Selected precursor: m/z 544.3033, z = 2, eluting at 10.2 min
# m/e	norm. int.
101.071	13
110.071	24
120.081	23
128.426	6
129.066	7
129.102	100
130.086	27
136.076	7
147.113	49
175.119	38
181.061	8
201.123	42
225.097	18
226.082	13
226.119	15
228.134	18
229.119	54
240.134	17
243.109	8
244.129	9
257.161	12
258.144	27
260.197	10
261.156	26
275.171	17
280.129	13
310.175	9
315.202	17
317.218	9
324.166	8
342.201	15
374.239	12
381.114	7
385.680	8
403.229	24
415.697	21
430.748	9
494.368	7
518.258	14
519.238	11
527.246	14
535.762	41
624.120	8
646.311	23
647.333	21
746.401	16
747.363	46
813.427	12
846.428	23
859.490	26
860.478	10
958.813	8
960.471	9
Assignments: 147.113 = y1 | 275.171 = y2 | 519.238 = y4 | 647.333 = y5 | 324.166 = y5^2 | 746.401 = y6 | 859.490 = y7 | 229.119 = b2 | 342.201 = b3 | 813.427 = b7 | 129.102 = y1-H2O | 130.086 = y1-NH3 | 257.161 = y2-H2O | 258.144 = y2-NH3 | 201.123 = a2 | 101.071 = imm Q
Best candidate: VELVKEDQK
ID confidence: 0.99
Calculated mass: 1086.5921 Da
Error: -0.0 ppm
Protein: Uncharacterized protein (H312_03514, A0A059EW76)
Residues: 94-102
Precursor neutral mass: 1086.592 Da
Stretches of unproven order: V1-E2, E6-D7

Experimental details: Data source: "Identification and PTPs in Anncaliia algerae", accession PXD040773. The biological material was derived from Anncaliia algerae. The study sought new polar tube proteins of the microsporidian Anncaliia algerae. Polar tubes were purified from germinated spores, and their proteins were extracted in three ways (total extract, SDS extract, and sequential SDS then DTT extract) and identified by LC-MS/MS. Conditions of this sample: material: purified polar tubes from germinated spores; extract: 2.5% SDS extract. Cleaved with trypsin. The instrument in this experiment was Q Exactive HF; ions were fragmented by HCD.